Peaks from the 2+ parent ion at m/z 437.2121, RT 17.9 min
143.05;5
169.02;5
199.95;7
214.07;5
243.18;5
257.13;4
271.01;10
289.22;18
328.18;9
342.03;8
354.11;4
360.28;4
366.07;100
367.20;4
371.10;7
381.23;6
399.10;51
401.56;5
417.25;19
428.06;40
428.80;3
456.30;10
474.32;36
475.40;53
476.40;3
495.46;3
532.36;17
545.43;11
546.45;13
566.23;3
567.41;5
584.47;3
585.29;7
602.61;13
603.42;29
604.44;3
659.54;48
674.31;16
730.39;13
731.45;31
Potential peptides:
- AAGAAGGEGGR (prob. 0.99)
Modified residues: none; Molecular formula: C33H56N14O14; Calculated mass: 872.4100 Da; Explained intensity: 66%; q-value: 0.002; Neutral mass: 872.410 Da; Termini: one end was not made by the enzyme; Residues the ladder does not order: G9-R11
Identified fragments: 143.05 b2, 199.95 b3, 214.07 y2-H2O, 243.18 a4, 271.01 b4, 289.22 y3, 342.03 b5, 366.07 y9++, 381.23 b6-H2O, 399.10 b6, 428.06 p-H2O++, 456.30 b7, 475.40 y5, 476.40 y5 iso1, 532.36 y6, 567.41 b8-H2O, 603.42 y7, 604.44 y7 iso1, 674.31 y8, 731.45 y9

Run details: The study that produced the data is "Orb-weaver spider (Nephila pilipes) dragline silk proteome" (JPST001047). The sample originates from Nephila pilipes. Sample conditions: material: dragline silk. The proteins had been digested by trypsin. MS/MS acquired on LTQ Orbitrap. Low-resolution MS/MS; allow 0.5 m/z on fragment masses.